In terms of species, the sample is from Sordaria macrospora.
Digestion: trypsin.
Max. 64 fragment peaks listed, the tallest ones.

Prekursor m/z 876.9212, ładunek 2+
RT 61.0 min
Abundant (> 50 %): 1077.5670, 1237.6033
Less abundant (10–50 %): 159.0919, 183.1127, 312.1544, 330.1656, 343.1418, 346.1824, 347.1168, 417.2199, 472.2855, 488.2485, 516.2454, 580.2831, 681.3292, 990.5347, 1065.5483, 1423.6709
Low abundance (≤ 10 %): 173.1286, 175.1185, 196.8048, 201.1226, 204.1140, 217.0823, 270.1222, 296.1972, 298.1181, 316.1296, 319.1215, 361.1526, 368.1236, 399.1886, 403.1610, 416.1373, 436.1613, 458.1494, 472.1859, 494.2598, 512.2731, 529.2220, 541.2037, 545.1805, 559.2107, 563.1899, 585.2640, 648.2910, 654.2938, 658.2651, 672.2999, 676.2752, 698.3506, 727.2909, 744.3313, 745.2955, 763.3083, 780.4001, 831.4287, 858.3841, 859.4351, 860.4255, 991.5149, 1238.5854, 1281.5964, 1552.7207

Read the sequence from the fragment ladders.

Since the precursor at m/z 876.9212 has charge 2+, its neutral mass is 1751.828 Da.

The y series goes from the C-terminus, and its starting value is water plus a proton (19.018):
y1 175.1185: +156.1007 = R
y ion 346.1824: +171.0639 = possibly G + N
y ion 417.2199: +71.0375 = A
y ion 580.2831: +163.0632 = Y
y ion 681.3292: +101.0461 = T
y ion 780.4001: +99.0709 = V
y ion 990.5347: +210.1346 = possibly L/I + P
y ion 1077.5670: +87.0323 = S
y ion 1237.6033: +160.0363 = C(+57.02)
y ion 1423.6709: +186.0676 = W
y ion 1552.7207: +129.0498 = E
Intact peptide (MH+) less the final y ion: 200.11 = possibly L/I + S, or T + V

b series from the N-terminal end, starting value H+ (1.007):
b2 201.1226: +200.1153 = possibly L/I + S, or T + V
b3 330.1656: +129.0430 = E
b4 516.2454: +186.0798 = W
b5 676.2752: +160.0298 = C(+57.02)
b6 763.3083: +87.0331 = S

Result: [200.1153 Da]EWC[Carbamidomethyl]S[210.1346 Da]VTYA[171.0639 Da]R, incomplete where a mass is shown.

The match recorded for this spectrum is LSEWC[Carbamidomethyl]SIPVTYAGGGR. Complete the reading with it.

Gap 200.1153 -> LS (200.116)
Gap 210.1346 -> IP (210.137)
Gap 171.0639 -> GGG (171.064)
Whole peptide: calculated 1751.830 Da, measured 1751.828.

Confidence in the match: 99%
Assigned peaks: y1 (175.1185) | y4 (346.1824) | y5 (417.2199) | y6 (580.2831) | y7 (681.3292) | y8 (780.4001) | y10 (990.5347) | y11 (1077.5670) | y12 (1237.6033) | y13 (1423.6709) | y14 (1552.7207) | b2 (201.1226) | b3 (330.1656) | b4 (516.2454) | b5 (676.2752) | b6 (763.3083) | y9-18 (859.4351) | y9-17 (860.4255) | b2-18 (183.1127) | b3-18 (312.1544) | b5-18 (658.2651) | b6-18 (745.2955) | b7-18 (858.3841) | a2 (173.1286) | a4 (488.2485) | int(SE) (217.0823) | int(EW-18) (298.1181) | int(EW) (316.1296) | int(WC[Carbamidomethyl]-28) (319.1215) | int(C[Carbamidomethyl]SI-18) (343.1418) | int(WC[Carbamidomethyl]) (347.1168) | int(C[Carbamidomethyl]SI) (361.1526) | int(SEW) (403.1610) | int(SEWC[Carbamidomethyl]) (563.1899) | imm. W (159.0919)